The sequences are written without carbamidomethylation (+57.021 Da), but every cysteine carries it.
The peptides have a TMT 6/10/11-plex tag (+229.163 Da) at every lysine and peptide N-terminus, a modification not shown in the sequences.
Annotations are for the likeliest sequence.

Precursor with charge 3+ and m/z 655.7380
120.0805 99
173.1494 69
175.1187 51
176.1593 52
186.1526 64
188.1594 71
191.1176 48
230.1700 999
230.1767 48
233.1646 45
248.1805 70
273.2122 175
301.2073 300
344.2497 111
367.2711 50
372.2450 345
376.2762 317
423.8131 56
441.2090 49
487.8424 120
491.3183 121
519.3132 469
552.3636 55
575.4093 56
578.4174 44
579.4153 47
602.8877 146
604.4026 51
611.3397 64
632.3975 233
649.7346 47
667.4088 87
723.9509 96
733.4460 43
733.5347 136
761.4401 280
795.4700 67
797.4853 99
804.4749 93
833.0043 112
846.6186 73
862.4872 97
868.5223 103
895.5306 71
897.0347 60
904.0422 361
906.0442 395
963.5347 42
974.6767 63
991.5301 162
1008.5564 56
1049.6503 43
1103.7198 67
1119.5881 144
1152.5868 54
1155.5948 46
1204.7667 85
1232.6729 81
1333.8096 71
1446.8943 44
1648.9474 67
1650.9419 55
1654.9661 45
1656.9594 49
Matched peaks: 120.0805 is F immonium, 230.1700 is tag ion, 273.2122 is a1, 301.2073 is b1, 344.2497 is a2, 367.2711 is y2²⁺, 372.2450 is b2, 376.2762 is y1, 423.8131 is y3²⁺, 487.8424 is y4²⁺, 491.3183 is a3, 519.3132 is b3, 552.3636 is y5²⁺, 602.8877 is y6²⁺, 604.4026 is a4, 632.3975 is b4, 649.7346 is precursor-H2O³⁺, 667.4088 is y7²⁺, 723.9509 is y8²⁺, 733.4460 is a5, 733.5347 is y2, 761.4401 is b5, 795.4700 is b10²⁺, 797.4853 is y9²⁺, 833.0043 is y10²⁺, 846.6186 is y3, 862.4872 is b6, 963.5347 is a7, 974.6767 is y4, 991.5301 is b7, 1103.7198 is y5, 1119.5881 is b8, 1204.7667 is y6, 1232.6729 is b9, 1333.8096 is y7, 1446.8943 is y8
Rank 1: AAFLETEQLKK
P(correct): 0.99
Molecular formula: C82[13C]12H156N17[15N]3O24 | Explained intensity: 71% | Backbone bonds with an ion: 10 of 10 | Protein: CD166 antigen (Alcam, O35112) | Protein's organism: Rattus norvegicus | Precursor neutral mass: 1964.192 Da

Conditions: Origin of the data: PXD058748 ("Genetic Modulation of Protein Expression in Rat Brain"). Taxonomy: Rattus norvegicus. Sample conditions: material: whole brain. Protein digestion was performed with trypsin. For these measurements the instrument was Orbitrap Fusion and fragmentation was done by HCD.